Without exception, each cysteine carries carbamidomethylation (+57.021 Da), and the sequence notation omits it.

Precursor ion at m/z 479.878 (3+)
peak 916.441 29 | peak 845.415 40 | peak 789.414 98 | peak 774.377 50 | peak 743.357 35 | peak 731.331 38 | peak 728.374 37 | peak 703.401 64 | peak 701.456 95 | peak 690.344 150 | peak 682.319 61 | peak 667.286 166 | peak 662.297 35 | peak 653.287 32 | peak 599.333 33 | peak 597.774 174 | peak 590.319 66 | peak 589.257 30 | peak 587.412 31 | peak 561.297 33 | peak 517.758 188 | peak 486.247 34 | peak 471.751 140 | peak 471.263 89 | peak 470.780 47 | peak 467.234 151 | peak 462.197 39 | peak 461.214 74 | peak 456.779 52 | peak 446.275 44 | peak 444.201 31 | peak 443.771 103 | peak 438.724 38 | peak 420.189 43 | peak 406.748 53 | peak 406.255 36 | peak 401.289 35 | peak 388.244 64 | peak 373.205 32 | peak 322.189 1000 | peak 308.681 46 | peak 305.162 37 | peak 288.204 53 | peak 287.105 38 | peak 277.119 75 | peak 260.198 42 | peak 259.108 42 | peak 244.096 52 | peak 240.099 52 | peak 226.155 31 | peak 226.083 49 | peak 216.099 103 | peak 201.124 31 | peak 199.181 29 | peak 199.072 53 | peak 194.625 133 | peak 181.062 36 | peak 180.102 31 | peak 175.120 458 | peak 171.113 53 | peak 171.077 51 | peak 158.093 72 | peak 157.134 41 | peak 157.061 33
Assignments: 175.120 is y1+ +R, 388.244 is y3+ +GR, 194.625 is y3++, 308.681 is y5++ +ID, 373.205 is y6++ +E, 438.724 is y7++ +M, 467.234 is y8++ +G, 517.758 is y9++ +T, 597.774 is y10++ +C, 662.297 is y11++ +E, 244.096 is b2+ +NE, 158.093 is y1-NH3+, 486.247 is y4-NH3+, 599.333 is y5-NH3+, 728.374 is y6-NH3+, 916.441 is y8-NH3+, 589.257 is y10-NH3++, 653.287 is y11-H2O++, 226.083 is b2-H2O+, 216.099 is a2+
Interpretation: NECTGMEIDGRR
Assignment confidence: 99%
Modifications: only the fixed ones
Intensity explained: 34%
Backbone bonds with an ion: 9 of 11
Order not fixed by the main ion series: I8-D9, G10-R11

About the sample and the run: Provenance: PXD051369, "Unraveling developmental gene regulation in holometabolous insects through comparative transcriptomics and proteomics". Sample source (organism): Bombyx mori. Recorded for this sample: material: whole animal; time: pupa, day 3 post-pupation; stage: pupa. The digesting enzyme was trypsin. Instrument: Orbitrap Exploris 480, HCD.